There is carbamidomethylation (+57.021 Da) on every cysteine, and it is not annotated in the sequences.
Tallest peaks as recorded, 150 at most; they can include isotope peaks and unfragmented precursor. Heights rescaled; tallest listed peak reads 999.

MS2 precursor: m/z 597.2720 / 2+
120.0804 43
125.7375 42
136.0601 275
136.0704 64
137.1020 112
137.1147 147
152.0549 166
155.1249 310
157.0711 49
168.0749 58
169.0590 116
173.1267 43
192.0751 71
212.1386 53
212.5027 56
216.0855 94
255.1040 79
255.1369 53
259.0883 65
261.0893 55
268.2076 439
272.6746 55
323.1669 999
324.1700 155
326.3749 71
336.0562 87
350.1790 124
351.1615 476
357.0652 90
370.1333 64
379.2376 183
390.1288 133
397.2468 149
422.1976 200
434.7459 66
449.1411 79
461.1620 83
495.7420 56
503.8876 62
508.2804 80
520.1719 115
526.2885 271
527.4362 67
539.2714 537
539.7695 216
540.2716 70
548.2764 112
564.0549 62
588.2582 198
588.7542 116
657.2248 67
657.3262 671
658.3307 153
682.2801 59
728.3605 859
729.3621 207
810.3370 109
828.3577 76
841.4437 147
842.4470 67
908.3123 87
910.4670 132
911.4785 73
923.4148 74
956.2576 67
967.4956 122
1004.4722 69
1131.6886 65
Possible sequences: {"QGS[Phospho]LAMEELK[Label:13C(6)15N(2)]": "very strong, 99%"}
Elemental formula: C40[13C]6H81N10[15N]2O20PS
Theoretical neutral mass: 1192.5290 Da
Share of listed intensity explained: 50%
Backbone bonds with an ion: 7 of 9
Source protein: Leukosialin (SPN, P16150)
Organism: Homo sapiens
Neutral mass: 1192.529 Da
Annotated peaks:
y6: 728.3605
y5: 657.3262
y2: 268.2076
y1: 155.1249
y4: 526.2885
y6 13C: 729.3621
p-H2O++: 588.2582
y3-H2O: 379.2376
y5 13C: 658.3307
y3: 397.2468
y7: 841.4437
y1-H2O: 137.1147
internal MEE: 390.1288
y8-H3PO4: 910.4670
p-H2O++ 13C: 588.7542
b2-NH3: 169.0590
b5-NH3: 520.1719
p-H3PO4++: 548.2764
b3-NH3: 336.0562
b8-H2O: 908.3123
internal AMEE: 461.1620
y4-H2O: 508.2804
b3-H3PO4: 255.1040
y8-H3PO4 13C: 911.4785
y7 13C: 842.4470
internal EE: 259.0883
b2-H2O: 168.0749
internal ME: 261.0893

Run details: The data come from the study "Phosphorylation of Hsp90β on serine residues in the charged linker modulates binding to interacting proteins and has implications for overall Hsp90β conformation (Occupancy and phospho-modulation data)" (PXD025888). The sample comes from Homo sapiens. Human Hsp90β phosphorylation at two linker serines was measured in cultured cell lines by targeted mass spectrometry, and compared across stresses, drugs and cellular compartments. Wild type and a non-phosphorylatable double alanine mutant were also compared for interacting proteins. Note that the instrument was Orbitrap Fusion.